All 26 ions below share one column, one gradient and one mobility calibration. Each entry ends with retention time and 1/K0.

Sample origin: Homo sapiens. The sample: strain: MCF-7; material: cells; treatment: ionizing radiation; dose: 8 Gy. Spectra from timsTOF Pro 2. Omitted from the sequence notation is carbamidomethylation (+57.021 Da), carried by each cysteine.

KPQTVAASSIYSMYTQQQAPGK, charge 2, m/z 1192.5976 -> 1/K0 1.262, RT 33.6 min
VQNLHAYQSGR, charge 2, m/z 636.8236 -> 1/K0 0.970, RT 5.2 min
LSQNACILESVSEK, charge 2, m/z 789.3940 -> 1/K0 1.048, RT 31.6 min
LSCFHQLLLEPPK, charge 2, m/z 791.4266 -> 1/K0 1.100, RT 41.4 min
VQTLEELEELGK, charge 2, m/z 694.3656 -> 1/K0 0.999, RT 48.3 min
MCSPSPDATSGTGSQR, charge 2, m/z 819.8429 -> 1/K0 1.045, RT 7.1 min
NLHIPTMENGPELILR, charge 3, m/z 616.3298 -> 1/K0 0.851, RT 58.3 min
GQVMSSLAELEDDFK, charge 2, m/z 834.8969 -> 1/K0 1.082, RT 67.0 min
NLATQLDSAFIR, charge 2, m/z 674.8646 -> 1/K0 0.986, RT 55.5 min
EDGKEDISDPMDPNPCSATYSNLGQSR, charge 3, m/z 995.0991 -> 1/K0 1.002, RT 36.6 min
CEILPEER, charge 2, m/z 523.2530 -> 1/K0 0.864, RT 16.3 min
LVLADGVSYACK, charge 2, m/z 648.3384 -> 1/K0 0.956, RT 32.3 min
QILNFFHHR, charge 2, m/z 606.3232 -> 1/K0 0.949, RT 23.2 min
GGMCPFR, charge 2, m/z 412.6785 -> 1/K0 0.765, RT 12.0 min
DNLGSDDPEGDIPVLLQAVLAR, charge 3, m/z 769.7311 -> 1/K0 1.023, RT 88.3 min
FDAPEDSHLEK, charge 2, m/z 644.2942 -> 1/K0 0.980, RT 10.9 min
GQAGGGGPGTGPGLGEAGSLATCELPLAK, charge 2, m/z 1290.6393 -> 1/K0 1.327, RT 56.5 min
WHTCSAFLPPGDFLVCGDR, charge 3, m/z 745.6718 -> 1/K0 0.912, RT 61.7 min
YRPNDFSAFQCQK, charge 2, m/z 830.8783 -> 1/K0 1.063, RT 20.6 min
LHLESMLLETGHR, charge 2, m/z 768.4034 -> 1/K0 1.114, RT 33.3 min
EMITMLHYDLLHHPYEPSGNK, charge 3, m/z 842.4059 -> 1/K0 1.058, RT 46.1 min
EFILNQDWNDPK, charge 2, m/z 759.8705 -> 1/K0 1.043, RT 47.2 min
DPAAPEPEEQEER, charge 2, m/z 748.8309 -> 1/K0 0.987, RT 8.7 min
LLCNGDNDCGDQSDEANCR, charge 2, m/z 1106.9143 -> 1/K0 1.158, RT 9.3 min
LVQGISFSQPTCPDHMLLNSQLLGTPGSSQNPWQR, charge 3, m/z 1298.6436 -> 1/K0 1.138, RT 73.0 min
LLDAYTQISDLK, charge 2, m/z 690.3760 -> 1/K0 1.008, RT 49.5 min